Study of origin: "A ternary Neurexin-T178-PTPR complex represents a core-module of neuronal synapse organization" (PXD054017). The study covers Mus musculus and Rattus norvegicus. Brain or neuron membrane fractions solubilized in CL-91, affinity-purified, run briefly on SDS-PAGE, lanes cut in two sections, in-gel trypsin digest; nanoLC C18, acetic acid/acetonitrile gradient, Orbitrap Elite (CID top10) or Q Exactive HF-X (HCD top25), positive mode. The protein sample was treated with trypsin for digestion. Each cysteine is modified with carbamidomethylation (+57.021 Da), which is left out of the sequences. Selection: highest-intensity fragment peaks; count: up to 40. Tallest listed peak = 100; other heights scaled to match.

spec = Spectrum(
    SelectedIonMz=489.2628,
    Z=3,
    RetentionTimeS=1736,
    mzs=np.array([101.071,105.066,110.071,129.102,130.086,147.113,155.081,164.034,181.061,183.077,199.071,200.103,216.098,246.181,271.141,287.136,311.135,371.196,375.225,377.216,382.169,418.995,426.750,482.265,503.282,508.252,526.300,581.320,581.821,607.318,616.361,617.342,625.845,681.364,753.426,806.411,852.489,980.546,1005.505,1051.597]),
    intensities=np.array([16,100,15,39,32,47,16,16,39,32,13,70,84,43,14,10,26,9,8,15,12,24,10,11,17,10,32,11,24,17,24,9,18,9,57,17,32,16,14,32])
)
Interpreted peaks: y1+ +K (147.113), y2+ +V (246.181), y3+ +E (375.225), y4+ +Q (503.282), y5+ +L (616.361), y6+ +H (753.426), y6++ (377.216), y7+ +V (852.489), y7++ (426.750), y8+ +Q (980.546), y9+ +A (1051.597), y9++ (526.300), y11++ +AQ (625.845), b2+ +SQ (216.098), b3+ +A (287.136), y1-H2O+ (129.102), y1-NH3+ (130.086), y8-NH3++ (482.265), y10-H2O++ (581.320), y10-NH3++ (581.821), y12-NH3++ (681.364), b2-NH3+ (199.071), internal QA (200.103), internal AQA (271.141), internal HLQE (508.252), imm(Q) (101.071), imm(H) (110.071)
Proposed peptide: SQAQAQVHLQEVK (prob. 99%)
Molecular formula: C62H104N20O21; Backbone bonds with an ion: 11 of 12; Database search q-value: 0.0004; Residues the ladder does not order: S1-Q2